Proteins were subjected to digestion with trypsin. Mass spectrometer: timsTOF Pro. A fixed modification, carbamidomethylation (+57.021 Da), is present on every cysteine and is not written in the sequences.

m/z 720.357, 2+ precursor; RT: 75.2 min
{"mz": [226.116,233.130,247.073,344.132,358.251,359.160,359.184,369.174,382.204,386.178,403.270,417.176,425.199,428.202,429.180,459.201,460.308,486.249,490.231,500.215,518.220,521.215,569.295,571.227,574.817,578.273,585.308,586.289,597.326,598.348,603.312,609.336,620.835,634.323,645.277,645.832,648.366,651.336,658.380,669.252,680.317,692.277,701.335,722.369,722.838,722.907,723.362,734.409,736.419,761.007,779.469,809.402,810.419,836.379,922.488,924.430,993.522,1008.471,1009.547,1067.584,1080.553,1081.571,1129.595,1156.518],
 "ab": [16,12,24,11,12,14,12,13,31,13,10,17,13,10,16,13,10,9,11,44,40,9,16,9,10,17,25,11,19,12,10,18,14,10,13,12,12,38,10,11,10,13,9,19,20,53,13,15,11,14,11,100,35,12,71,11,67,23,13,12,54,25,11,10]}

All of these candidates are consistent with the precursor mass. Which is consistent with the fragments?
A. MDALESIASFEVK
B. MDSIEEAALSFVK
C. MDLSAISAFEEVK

C: MDLSAISAFEEVK. Matches (b and y ions) = 3 for A, 3 for B and 9 for C.

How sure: firm, 99%
Fragment annotation:
  809.402 y7+
  922.488 y8+
  993.522 y9+
  1080.553 y10+
  500.215 b5-H2O+
  518.220 b5+
  651.336 y5+
  247.073 b2+
  597.326 y11++
  722.369 y6+
  429.180 b4-H2O+
  645.832 y12-H2O++
  490.231 a5+
  486.249 y4-H2O+